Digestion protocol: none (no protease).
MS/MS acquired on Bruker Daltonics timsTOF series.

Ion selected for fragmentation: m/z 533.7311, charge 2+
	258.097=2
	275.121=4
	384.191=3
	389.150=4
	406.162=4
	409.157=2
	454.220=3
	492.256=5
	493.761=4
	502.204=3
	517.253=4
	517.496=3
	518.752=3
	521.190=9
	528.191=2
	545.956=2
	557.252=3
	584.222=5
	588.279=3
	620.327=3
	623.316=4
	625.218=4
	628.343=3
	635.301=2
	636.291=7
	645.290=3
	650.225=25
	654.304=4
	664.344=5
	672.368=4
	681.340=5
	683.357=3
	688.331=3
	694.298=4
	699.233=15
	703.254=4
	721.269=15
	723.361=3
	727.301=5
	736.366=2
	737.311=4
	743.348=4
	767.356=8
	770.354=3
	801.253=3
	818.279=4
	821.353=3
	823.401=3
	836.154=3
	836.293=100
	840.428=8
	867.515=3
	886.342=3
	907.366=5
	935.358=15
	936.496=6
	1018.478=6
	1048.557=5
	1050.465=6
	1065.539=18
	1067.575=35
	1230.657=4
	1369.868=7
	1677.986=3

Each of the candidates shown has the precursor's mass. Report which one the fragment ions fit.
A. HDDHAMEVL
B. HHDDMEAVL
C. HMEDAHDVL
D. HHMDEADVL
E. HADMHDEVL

Answer: D
Matching the b and y ions to the spectrum gives 2 for A, 3 for B, 4 for C, 7 for D and 3 for E.

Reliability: firm
Annotation: b7 at 836.29, b5 at 650.23, b6 at 721.27, b8 at 935.36, b4 at 521.19, a8 at 907.37, b3 at 406.16, b7-H2O at 818.28, b6-H2O at 703.25, b2 at 275.12